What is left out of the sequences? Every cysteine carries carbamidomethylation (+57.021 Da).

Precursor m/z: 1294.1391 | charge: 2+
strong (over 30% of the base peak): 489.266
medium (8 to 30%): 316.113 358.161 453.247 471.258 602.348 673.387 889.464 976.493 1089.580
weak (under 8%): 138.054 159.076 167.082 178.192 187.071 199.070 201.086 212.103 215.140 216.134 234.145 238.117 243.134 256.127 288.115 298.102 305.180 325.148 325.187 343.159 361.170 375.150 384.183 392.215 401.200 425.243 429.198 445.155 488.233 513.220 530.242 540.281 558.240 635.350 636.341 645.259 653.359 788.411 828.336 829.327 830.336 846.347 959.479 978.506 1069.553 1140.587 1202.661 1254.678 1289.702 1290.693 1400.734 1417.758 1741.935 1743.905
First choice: LEDAESSNPNLQSLLSTDALPSASK
P(correct): 0.99
Molecular formula: C108H179N29O44; Monoisotopic mass: 2586.2661 Da; Explained intensity: 86%; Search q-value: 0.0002; Neutral mass: 2586.264 Da
Peak identities: y5 489.27; y10 976.49; y11 1089.58; y6 602.35; y7 673.39; PNLQ internal 453.25; y9 889.46; y5-H2O 471.26; b3 358.16; EDA internal 316.11; PSAS internal 343.16; y17 1741.94; NP internal 212.10; y2 234.15; PNL internal 325.19; y8 788.41; y14 1417.76; y3 305.18; b2 243.13; y4 392.22; b4 429.20; b5 558.24; PSA-H2O internal 238.12; y12 1202.66; y13 1289.70; a4 401.20; y14-NH3 1400.73; y13-H2O 2+ 636.34; PSA internal 256.13; EDA-H2O internal 298.10; AESS internal 375.15; AE internal 201.09; DA internal 187.07; SA internal 159.08; a2 215.14; PNLQSL internal 653.36; y2-H2O 216.13; b8 846.35; EDAE internal 445.16; b8-H2O 828.34; a5 530.24; b8-NH3 829.33; PNLQS internal 540.28

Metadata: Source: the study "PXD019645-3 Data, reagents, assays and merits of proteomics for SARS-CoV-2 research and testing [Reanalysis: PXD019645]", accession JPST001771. Experimental condition: material: cells. The digestion used trypsin. Acquisition was done on Orbitrap Fusion Lumos.